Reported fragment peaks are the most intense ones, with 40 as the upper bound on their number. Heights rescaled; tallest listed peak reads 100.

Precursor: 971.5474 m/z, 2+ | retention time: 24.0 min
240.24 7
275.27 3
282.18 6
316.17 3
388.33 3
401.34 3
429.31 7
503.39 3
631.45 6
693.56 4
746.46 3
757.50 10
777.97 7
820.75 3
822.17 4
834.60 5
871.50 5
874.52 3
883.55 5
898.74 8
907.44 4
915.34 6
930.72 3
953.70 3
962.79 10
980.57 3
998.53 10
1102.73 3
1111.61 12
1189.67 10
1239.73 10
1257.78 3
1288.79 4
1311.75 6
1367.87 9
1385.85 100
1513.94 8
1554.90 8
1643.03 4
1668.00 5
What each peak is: 275.27: y2, 388.33: y3, 503.39: y4, 631.45: y5, 746.46: y6, 874.52: y7, 1102.73: y9, 1189.67: y10, 1288.79: y11, 1385.85: y12, 693.56: y12++, 1513.94: y13, 757.50: y13++, 1643.03: y14, 822.17: y14++, 871.50: y15++, 915.34: y16++, 429.31: b4, 1311.75: b12, 1554.90: b14, 777.97: b14++, 1668.00: b15, 834.60: b15++, 898.74: b16++, 1367.87: y12-H2O, 282.18: b3-H2O, 401.34: a4, 962.79: precursor-H2O++
Putative peptide: ISVEKPVSEVQDKDIKK
Est. probability: 99%
Modified residues: none
Chemical formula: C85H148N22O29
Calculated mass: 1941.0783 Da
Error: +1.0 ppm
Explained intensity: 80%
Bond coverage: 15 of 16
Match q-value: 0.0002
Measured neutral mass: 1941.080 Da
Residues whose order the peaks leave open: E9-V10

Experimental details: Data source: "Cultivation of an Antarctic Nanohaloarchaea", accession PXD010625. Digestion protease: trypsin. Acquisition instrument: Orbitrap Fusion Lumos. Fragment m/z values are accurate only to about 0.5.